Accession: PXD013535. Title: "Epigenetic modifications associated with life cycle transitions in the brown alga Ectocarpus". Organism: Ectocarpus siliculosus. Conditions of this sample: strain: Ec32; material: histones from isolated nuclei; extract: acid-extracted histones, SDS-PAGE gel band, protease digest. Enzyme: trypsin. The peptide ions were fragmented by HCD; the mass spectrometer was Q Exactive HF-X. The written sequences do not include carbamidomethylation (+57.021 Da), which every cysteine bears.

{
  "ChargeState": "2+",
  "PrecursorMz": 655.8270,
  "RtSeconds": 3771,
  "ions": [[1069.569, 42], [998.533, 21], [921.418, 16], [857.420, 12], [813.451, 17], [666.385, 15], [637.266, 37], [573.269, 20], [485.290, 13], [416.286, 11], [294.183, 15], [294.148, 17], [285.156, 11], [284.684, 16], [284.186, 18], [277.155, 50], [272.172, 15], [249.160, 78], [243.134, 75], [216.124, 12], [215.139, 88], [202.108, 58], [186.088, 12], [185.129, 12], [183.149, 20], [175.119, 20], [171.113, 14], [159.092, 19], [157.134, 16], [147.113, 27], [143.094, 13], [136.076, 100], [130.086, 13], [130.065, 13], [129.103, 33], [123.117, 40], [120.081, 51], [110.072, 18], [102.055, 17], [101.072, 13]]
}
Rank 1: LYIGNLPMDM[+15.9949]K
Confidence: fairly confident
Elemental formula: C58H95N13O17S2
Error: -1.2 ppm
Share of listed intensity explained: 37%
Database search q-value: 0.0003
Protein match: RRM domain-containing protein (Esi_0053_0089, D8LPT5)
Neutral mass: 1309.639 Da
Residues whose order the peaks leave open: L1-Y2, G4-L6, P7-D9
Ion assignments: 129.10: y1-H2O, 130.09: y1-NH3, 136.08: imm Y, 147.11: y1, 249.16: a2, 277.16: b2, 285.16: internal IGN, 294.15: y2, 573.27: y5-CH4SO, 637.27: y5, 857.42: y8-CH4SO, 921.42: y8
Further peaks fit a co-eluting peptide: LEAGGAFSYGLVK/2 at m/z 656.35, with 243.13: b2, 416.29: y4, 666.39: y6, 813.45: y7, 998.53: y10, 1069.57: y11